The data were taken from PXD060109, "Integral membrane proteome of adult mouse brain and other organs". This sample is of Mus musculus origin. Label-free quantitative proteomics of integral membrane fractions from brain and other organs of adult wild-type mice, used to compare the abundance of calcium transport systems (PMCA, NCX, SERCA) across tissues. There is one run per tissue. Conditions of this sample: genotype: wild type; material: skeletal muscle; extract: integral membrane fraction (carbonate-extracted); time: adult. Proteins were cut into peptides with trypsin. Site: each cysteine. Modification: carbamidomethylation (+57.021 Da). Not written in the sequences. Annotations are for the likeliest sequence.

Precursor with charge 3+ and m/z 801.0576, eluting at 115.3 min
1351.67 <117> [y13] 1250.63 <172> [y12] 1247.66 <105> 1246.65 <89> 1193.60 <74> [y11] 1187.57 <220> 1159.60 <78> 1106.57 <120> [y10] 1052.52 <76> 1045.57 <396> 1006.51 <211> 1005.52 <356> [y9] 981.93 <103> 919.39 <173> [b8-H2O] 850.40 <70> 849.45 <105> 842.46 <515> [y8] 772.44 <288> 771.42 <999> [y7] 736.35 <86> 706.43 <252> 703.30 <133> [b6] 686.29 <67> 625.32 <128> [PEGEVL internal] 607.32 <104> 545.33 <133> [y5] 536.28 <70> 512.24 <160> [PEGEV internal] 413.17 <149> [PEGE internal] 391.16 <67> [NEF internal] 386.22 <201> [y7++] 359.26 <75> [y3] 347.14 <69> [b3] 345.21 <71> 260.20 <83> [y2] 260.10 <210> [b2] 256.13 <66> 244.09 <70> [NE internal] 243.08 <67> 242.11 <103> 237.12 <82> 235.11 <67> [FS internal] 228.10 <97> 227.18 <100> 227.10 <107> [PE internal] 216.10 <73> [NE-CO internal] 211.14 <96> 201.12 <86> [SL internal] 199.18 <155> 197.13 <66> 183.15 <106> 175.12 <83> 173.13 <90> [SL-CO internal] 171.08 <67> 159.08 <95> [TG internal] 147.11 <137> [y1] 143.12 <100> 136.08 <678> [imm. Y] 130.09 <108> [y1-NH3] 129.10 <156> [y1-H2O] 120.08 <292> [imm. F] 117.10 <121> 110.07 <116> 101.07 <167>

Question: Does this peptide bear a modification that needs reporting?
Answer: No, nothing to report.

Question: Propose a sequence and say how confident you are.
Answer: VCSLNEFSITGSTYAPEGEVLK
Confidence: very strong, 99%

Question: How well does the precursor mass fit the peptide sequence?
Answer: Calculation gives m/z 801.0579, hence an error of -0.4 ppm.

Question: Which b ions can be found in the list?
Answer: b2, b3 and b6.

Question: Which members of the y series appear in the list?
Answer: y1, y2, y3, y5, y7, y8, y9, y10, y11, y12 and y13.